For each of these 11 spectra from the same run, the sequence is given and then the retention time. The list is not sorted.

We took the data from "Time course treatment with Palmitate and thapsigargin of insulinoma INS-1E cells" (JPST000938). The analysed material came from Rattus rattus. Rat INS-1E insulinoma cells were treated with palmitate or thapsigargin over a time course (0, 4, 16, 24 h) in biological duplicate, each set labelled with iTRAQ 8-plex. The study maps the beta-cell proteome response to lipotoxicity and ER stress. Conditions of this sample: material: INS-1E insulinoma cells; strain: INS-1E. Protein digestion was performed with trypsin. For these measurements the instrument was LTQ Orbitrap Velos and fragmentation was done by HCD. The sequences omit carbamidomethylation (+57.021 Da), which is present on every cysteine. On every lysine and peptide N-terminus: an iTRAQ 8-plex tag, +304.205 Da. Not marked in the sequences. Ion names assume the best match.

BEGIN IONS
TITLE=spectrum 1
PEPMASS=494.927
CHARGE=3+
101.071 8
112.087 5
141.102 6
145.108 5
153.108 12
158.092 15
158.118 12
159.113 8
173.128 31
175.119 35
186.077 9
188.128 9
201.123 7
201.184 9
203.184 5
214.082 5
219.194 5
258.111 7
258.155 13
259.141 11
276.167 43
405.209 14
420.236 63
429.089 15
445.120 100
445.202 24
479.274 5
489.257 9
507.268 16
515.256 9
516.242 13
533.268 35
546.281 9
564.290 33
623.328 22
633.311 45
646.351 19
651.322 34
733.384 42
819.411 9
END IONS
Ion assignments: y1 175.119 | y2 276.167 | y3 405.209 | y4 533.268 | y5 646.351 | y6 733.384 | b1 420.236 | b2 507.268 | b3 564.290 | b4 651.322 | y1-NH3 158.092 | y2-H2O 258.155 | y2-NH3 259.141 | y4-H2O 515.256 | y4-NH3 516.242 | b3-H2O 546.281 | b4-H2O 633.311 | b6-H2O 819.411 | a2 479.274 | a4 623.328 | parent-NH3^3+ 489.257 | int SL-CO 173.128 | int SL 201.123 | int QE 258.111 | immonium Q 101.071 | immonium R-NH3 112.087
Top candidate: DSGSVSLQETR [high, 99%]
tR = 20.4 min

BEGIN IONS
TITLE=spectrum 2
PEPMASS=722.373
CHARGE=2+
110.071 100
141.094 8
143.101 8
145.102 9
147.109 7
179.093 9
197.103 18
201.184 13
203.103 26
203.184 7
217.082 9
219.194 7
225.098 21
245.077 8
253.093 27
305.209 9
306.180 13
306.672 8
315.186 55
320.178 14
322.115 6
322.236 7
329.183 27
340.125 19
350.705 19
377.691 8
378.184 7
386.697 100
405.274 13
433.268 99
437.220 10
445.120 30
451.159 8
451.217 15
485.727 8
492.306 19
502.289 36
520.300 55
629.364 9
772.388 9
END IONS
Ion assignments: y2 203.103 | b1 433.268 | b2 520.300 | b4 772.388 | b5^2+ 451.217 | b2-H2O 502.289 | a1 405.274 | a2 492.306 | a3 629.364 | int SH-CO 197.103 | int DE-CO 217.082 | int SH 225.098 | int DE 245.077 | int HD 253.093 | int SHD-H2O 322.115 | int SHD 340.125 | immonium H 110.071 | intact tag 305.209
Top candidate: QSHDENLISP [high, 99%]
tR = 31.9 min

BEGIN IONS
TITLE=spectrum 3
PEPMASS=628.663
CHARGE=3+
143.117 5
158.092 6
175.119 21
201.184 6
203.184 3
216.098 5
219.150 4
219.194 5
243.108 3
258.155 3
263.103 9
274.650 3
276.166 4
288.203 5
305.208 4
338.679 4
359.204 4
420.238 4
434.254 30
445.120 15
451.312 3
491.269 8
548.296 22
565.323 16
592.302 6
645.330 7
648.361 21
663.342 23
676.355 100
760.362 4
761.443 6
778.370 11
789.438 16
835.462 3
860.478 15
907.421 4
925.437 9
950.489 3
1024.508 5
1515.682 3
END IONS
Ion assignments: y1 175.119 | y2 276.166 | y5 592.302 | y6 663.342 | y7 778.370 | y8 925.437 | y9 1024.508 | b1 434.254 | b2 491.269 | b3 548.296 | b4 676.355 | b5 789.438 | b6 860.478 | y1-NH3 158.092 | y2-H2O 258.155 | y3-H2O 359.204 | y6-H2O 645.330 | y7-H2O 760.362 | y8-H2O 907.421 | a4 648.361 | a5 761.443 | int TN 216.098 | int GGQ 243.108 | int FD 263.103 | intact tag 305.208
Top candidate: EGGQIAVFDATNTTR [high, 99%]
tR = 44.2 min

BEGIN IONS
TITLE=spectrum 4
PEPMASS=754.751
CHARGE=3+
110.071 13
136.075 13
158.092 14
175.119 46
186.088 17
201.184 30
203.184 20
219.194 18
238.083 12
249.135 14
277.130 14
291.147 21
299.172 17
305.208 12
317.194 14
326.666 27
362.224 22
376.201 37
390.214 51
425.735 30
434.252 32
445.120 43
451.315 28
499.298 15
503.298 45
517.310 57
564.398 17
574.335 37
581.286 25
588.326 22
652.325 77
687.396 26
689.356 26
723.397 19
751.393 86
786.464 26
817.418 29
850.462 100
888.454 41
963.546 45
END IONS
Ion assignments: y1 175.119 | y3 317.194 | y5 517.310 | y7 689.356 | y8 817.418 | y9 888.454 | b1 434.252 | b2 581.286 | b3 652.325 | b4 751.393 | b5 850.462 | b6 963.546 | y1-NH3 158.092 | y5-H2O 499.298 | b3-CH4SO 588.326 | b4-CH4SO 687.396 | b5-CH4SO 786.464 | a4 723.397 | int AN 186.088 | int LAN 299.172 | intact tag 305.208
Top candidate: EM[+15.9949]AVVLLANLAQGDSLAAR [high, 99%]
tR = 63.1 min

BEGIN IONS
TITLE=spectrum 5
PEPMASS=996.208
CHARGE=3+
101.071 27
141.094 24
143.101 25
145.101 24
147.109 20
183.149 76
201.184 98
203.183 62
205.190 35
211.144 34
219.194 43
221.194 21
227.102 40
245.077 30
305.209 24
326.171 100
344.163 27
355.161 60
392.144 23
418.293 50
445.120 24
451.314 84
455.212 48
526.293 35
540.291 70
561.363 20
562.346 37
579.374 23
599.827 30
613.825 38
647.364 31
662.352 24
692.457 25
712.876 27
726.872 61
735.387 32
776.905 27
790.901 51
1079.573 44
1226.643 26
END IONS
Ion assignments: y1 451.314 | y2 579.374 | y3 692.457 | b1 418.293 | b3 647.364 | b6 1079.573 | b6^2+ 540.291 | b7 1226.643 | b7^2+ 613.825 | b8^2+ 662.352 | b9^2+ 726.872 | b10^2+ 790.901 | y2-H2O 561.363 | y2-NH3 562.346 | int PLD 326.171 | int PEQ 355.161 | int DEF 392.144 | int PLDE 455.212 | immonium Q 101.071 | intact tag 305.209
Top candidate: INDRFEFPEQLPLDEFLQK [high, 99%]
tR = 62.0 min

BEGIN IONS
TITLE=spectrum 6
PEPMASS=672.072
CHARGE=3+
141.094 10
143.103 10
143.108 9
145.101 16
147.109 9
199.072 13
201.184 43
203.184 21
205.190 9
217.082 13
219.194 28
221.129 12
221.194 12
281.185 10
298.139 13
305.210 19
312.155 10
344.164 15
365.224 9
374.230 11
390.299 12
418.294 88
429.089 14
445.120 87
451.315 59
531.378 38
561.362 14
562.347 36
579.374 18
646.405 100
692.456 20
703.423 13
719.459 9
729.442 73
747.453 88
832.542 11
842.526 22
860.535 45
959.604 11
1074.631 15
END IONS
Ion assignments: y1 451.315 | y2 579.374 | y3 692.456 | b1 418.294 | b2 531.378 | b3 646.405 | b4 747.453 | b5 860.535 | b6 959.604 | b7 1074.631 | y2-H2O 561.362 | y2-NH3 562.347 | b4-H2O 729.442 | b5-H2O 842.526 | a1 390.299 | a4 719.459 | a5 832.542 | int DT-H2O 199.072 | int DT 217.082 | intact tag 305.210
Top candidate: LLDTIVDTFLQK [high, 99%]
tR = 74.8 min

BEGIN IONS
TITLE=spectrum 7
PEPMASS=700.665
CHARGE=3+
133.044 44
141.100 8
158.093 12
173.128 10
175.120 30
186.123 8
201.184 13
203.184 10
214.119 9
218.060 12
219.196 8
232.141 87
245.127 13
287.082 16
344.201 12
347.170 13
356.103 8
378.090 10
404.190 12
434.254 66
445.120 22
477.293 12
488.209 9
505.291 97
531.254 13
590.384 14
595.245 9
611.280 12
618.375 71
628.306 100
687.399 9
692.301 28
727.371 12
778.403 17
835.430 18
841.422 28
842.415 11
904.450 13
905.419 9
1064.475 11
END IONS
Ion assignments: y1 175.120 | y2 232.141 | y3 347.170 | y5 595.245 | y6 692.301 | y8 905.419 | b1 434.254 | b2 505.291 | b3 618.375 | b4 778.403 | b5 835.430 | y1-NH3 158.093 | y5-CH4SO 531.254 | y6-CH4SO 628.306 | y7-CH4SO 727.371 | y8-CH4SO 841.422 | b7-H2O 1064.475 | a2 477.293 | a3 590.384 | int NV-CO 186.123 | int NV 214.119 | int CG 218.060 | int CGC 378.090 | immonium C(cam) 133.044 | y8-CH4SO iso1 842.415
Top candidate: EALCGCSINVPTM[+15.9949]DGR [high, 99%]
tR = 42.2 min

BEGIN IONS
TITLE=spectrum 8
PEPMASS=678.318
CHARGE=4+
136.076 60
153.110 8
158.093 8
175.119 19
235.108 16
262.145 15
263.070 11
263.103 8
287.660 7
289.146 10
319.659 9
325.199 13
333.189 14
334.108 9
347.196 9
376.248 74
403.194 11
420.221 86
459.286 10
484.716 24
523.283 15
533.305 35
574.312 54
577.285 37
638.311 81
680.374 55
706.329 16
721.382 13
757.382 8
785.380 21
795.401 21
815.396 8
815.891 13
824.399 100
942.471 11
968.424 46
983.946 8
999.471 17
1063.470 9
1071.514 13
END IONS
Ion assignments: y1 175.119 | y3 333.189 | y4 420.221 | y5 533.305 | y6 680.374 | y7 795.401 | y8 942.471 | y9 1071.514 | y14^2+ 824.399 | b1 376.248 | b2 523.283 | b3 638.311 | b4 785.380 | b6 1063.470 | y1-NH3 158.093 | y4-NH3 403.194 | y14-H2O^2+ 815.396 | y14-NH3^2+ 815.891 | b2-CH4SO 459.286 | b3-CH4SO 574.312 | b4-CH4SO 721.382 | b6-CH4SO 999.471 | a4 757.382 | int DF-CO 235.108 | int M[+15.9949]D 263.070 | int DF 263.103 | int PAR 325.199 | int PARHD 577.285 | int PARHDE 706.329 | immonium Y 136.076
Top candidate: AM[+15.9949]DFYDPARHDEFDFISGTR [high, 99%]
tR = 51.5 min

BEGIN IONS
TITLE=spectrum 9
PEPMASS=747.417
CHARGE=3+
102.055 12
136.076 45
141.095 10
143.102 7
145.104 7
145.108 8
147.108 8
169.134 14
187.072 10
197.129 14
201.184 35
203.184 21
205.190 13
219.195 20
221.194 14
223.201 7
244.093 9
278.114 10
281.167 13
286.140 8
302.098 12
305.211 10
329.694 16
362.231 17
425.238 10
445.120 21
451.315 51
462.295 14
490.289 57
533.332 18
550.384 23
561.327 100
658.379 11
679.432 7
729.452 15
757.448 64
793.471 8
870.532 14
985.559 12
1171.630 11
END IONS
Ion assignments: y1 451.315 | y2 550.384 | y3 679.432 | y4 793.471 | b1 362.231 | b2 490.289 | b3 561.327 | b4 658.379 | b5 757.448 | b6 870.532 | b7 985.559 | b9 1171.630 | a2 462.295 | a3 533.332 | a5 729.452 | int PV-CO 169.134 | int GE 187.072 | int PV 197.129 | int NE 244.093 | int YN 278.114 | int IDG 286.140 | int DGE 302.098 | int PVID 425.238 | immonium E 102.055 | immonium Y 136.076 | intact tag 305.211
Top candidate: GQAPVIDGELYNEVK [high, 99%]
tR = 48.8 min

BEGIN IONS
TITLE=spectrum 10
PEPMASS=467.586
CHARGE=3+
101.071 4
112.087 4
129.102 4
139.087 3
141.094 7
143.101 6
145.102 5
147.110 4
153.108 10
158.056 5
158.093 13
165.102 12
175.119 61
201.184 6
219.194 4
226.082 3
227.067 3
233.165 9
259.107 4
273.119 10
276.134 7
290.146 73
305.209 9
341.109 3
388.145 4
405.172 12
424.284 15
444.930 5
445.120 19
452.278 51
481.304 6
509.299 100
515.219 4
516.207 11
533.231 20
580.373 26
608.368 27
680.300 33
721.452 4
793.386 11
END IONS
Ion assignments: y1 175.119 | y2 290.146 | y3 405.172 | y4 533.231 | y5 680.300 | y6 793.386 | b1 452.278 | b2 509.299 | b3 608.368 | b4 721.452 | y1-NH3 158.093 | y2-NH3 273.119 | y3-NH3 388.145 | y4-H2O 515.219 | y4-NH3 516.207 | a1 424.284 | a2 481.304 | a3 580.373 | int FQ 276.134 | immonium Q 101.071 | immonium R-NH3 112.087 | intact tag 305.209
Top candidate: FGVLFQDDR [high, 99%]
tR = 56.7 min

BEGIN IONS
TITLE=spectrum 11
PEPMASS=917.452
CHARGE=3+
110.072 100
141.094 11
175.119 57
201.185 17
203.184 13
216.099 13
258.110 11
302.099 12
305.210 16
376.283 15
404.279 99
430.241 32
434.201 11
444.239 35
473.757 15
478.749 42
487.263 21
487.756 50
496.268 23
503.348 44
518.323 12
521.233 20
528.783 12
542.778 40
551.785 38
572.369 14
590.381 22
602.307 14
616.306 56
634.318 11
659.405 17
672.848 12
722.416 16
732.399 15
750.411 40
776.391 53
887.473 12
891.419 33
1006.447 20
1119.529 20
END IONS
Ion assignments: y1 175.119 | y4 434.201 | y5 521.233 | y6 634.318 | y8 776.391 | y9 891.419 | y10 1006.447 | y11 1119.529 | b1 404.279 | b2 503.348 | b3 590.381 | b4 750.411 | b5 887.473 | b5^2+ 444.239 | b6^2+ 487.756 | b7^2+ 551.785 | b8^2+ 616.306 | b9^2+ 672.848 | b3-H2O 572.369 | b4-H2O 732.399 | b6-H2O^2+ 478.749 | b7-H2O^2+ 542.778 | a1 376.283 | a4 722.416 | int SQ 216.099 | int QE 258.110 | int DDA 302.099 | immonium H 110.072 | intact tag 305.210
Top candidate: VVSCHSQELSSILDDAALSGSDR [high, 99%]
tR = 53.9 min